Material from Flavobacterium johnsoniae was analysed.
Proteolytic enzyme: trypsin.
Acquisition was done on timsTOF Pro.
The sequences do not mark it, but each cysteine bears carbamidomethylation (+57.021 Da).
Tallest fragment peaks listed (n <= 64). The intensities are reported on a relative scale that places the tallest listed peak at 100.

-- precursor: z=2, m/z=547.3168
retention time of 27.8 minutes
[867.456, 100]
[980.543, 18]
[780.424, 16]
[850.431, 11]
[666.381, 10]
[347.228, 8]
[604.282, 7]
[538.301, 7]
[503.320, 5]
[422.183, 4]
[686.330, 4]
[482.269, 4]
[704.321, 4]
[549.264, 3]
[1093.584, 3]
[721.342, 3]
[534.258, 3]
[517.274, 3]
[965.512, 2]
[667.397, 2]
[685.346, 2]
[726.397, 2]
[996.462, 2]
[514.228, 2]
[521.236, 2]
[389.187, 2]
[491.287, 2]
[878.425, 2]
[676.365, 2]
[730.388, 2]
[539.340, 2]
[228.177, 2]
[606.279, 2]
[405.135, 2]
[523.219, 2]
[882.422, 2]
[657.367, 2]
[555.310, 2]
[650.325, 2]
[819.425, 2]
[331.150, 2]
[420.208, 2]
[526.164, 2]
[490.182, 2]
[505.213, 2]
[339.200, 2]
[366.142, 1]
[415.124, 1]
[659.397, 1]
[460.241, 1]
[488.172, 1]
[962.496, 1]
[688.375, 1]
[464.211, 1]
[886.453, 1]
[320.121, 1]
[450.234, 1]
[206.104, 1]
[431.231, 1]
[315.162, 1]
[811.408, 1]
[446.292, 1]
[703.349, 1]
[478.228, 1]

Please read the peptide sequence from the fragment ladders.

The precursor at m/z 547.3168 with charge 2+ has a neutral mass of 1092.619 Da.

For the y series, read from the C-terminus and start from water plus a proton (19.018):
y? 347.228: +328.210 = a gap, not read here
y? 446.292: +99.064 = V
y? 503.320: +57.028 = G
y? 666.381: +163.061 = Y
y? 780.424: +114.043 = N
y? 867.456: +87.032 = S
y? 980.543: +113.087 = L/I
Taking the last y ion from MH+ leaves 113.08 = L/I

So far the sequence reads LLSNYGV<gap 328.210>, with masses in place of the unread parts. L is written for L/I.

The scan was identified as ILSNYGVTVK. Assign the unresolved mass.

TVK accounts for the 328.210 gap (calc. 328.211).
Calculated mass 1092.618 Da; observed 1092.619 Da.

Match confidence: high, 99%
Fragment assignments: y3 at 347.228, y4 at 446.292, int LSNY at 478.228, y5 at 503.320, y6 at 666.381, y7 at 780.424, y8-NH3 at 850.431, y8 at 867.456, y9 at 980.543